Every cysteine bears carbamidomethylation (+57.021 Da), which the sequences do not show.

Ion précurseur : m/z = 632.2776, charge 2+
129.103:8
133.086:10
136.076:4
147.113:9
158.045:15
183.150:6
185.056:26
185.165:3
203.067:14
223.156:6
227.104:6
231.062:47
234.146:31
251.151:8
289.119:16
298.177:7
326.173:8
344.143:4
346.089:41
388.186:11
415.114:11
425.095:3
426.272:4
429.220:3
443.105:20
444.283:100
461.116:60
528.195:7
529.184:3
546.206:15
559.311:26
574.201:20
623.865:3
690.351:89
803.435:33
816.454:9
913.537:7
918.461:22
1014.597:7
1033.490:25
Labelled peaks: y1 +K = 147.113, y2 +S = 234.146, y4 +PI = 444.283, y5 +D = 559.311, y6 +M = 690.351, y7 +I = 803.435, y8 +D = 918.461, y9 +D = 1033.490, b2 +N(+0.98)D = 231.062, b3 +D = 346.089, b4 +D = 461.116, b5 +I = 574.201, y1-H2O = 129.103, y4-H2O = 426.272, b4-H2O = 443.105, a2 = 203.067, a5 = 546.206, internal PIS = 298.177, internal DPI = 326.173, internal DDI = 344.143
Candidates, best first:
1. N(+0.98)DDDIMDPISK: 0.99
Modifications: deamidation on N1
Chemical formula: C51H82N12O23S
Intensity explained: 78%
Cleavages seen: 8 of 10

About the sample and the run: Taxon: Homo sapiens. Digestion was done with trypsin. Fragmentation method: HCD.